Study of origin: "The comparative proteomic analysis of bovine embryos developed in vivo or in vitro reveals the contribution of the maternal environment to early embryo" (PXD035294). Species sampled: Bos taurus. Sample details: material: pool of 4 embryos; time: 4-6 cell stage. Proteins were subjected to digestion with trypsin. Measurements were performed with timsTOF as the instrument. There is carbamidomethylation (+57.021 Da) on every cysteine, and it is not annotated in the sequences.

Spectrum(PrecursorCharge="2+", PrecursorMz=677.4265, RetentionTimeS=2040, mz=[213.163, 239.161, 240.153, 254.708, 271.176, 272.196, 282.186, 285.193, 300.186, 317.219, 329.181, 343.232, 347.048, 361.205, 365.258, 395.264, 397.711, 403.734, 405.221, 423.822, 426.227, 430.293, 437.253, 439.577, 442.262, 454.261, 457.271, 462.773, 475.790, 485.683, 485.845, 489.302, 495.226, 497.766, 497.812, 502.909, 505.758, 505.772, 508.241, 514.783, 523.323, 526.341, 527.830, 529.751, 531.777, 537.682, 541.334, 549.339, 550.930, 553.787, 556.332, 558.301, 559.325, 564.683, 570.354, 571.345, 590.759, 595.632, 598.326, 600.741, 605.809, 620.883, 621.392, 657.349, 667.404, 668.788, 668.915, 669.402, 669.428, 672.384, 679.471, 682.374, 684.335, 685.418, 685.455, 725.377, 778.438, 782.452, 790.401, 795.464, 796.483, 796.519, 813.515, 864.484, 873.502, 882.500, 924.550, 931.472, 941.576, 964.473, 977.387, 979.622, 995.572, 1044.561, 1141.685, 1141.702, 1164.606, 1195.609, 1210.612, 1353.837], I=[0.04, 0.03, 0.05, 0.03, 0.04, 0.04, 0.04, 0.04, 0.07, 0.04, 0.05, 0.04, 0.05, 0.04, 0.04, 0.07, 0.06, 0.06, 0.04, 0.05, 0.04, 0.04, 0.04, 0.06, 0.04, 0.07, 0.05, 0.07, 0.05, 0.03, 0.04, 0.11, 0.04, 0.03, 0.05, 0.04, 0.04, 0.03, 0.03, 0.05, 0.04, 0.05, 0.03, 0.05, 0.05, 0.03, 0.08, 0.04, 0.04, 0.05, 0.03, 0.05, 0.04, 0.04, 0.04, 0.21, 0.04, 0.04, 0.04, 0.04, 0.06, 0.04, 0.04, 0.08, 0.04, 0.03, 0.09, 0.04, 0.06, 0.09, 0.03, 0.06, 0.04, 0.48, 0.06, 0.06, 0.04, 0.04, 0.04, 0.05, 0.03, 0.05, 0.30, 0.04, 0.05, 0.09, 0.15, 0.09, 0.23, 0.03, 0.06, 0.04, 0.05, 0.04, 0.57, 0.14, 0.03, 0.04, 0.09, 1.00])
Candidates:
* LVSIQKPVQTLK - 0.99
Modifications: none
Molecular formula: C62H112N16O17
Calculated monoisotopic mass: 1352.8391 Da
Mass error: -0.5 ppm
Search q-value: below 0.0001
Protein: Aurora kinase A (AURKA, Q2TA06)
Residues whose order the peaks leave open: P7-V8, Q9-K12
Fragment ions: y(4) = 489.302 | y(6) = 685.418 | y(7) = 813.515 | y(8) = 941.576 | y(9)++ = 527.830 | y(10) = 1141.702 | y(10)++ = 571.345 | y(11)++ = 620.883 | b(2) = 213.163 | b(3) = 300.186 | b(5) = 541.334 | b(6) = 669.428 | y(3)-H2O = 343.232 | y(5)-H2O = 570.354 | y(6)-H2O = 667.404 | y(7)-NH3 = 796.483 | y(8)-NH3 = 924.550 | y(8)-NH3++ = 462.773 | b(3)-H2O = 282.186 | b(4)-H2O = 395.264 | b(5)-H2O = 523.323 | a(3) = 272.196 | p-NH3++ = 668.915 | p = 1353.837 | int SIQ = 329.181 | int VQTL = 442.262